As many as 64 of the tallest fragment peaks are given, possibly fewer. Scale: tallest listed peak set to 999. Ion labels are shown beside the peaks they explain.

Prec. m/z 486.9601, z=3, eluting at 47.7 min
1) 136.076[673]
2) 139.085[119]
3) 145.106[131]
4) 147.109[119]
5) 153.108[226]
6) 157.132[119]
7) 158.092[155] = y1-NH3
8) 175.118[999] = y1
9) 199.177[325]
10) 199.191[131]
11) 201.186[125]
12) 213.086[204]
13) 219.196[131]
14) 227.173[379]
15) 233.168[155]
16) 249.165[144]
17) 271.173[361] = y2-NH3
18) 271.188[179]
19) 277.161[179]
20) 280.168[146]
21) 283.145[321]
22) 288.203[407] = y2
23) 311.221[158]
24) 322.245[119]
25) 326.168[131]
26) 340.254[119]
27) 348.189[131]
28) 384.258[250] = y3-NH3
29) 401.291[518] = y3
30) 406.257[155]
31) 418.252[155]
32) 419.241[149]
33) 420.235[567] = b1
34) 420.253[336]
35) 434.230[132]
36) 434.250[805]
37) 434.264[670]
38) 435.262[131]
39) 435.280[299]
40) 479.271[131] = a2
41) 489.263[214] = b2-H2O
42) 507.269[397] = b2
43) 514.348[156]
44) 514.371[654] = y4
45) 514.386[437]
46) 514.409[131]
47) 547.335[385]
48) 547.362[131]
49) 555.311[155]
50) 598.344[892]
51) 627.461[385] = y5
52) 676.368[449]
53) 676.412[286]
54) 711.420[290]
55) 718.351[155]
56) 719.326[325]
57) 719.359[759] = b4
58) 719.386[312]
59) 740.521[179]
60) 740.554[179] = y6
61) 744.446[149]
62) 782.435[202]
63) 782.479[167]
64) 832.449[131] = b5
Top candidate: [iTRAQ8plex]-DSPDLLLLLR, very strong, 99%
PTMs: an iTRAQ 8-plex tag on the N-terminus
Formula: C59[13C]7H115N16[15N]O19
Precursor error: -12.0 ppm
Explained intensity: 34%
Protein: Negative elongation factor complex member B (NELFB, A0ABI8AKG6)
Residues: 526-535

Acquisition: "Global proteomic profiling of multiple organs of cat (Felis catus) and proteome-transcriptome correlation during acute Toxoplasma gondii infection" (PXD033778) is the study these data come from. Sample species: Felis catus. Enzyme used for proteolysis: trypsin. The mass spectrometer used for acquisition was TripleTOF 5600.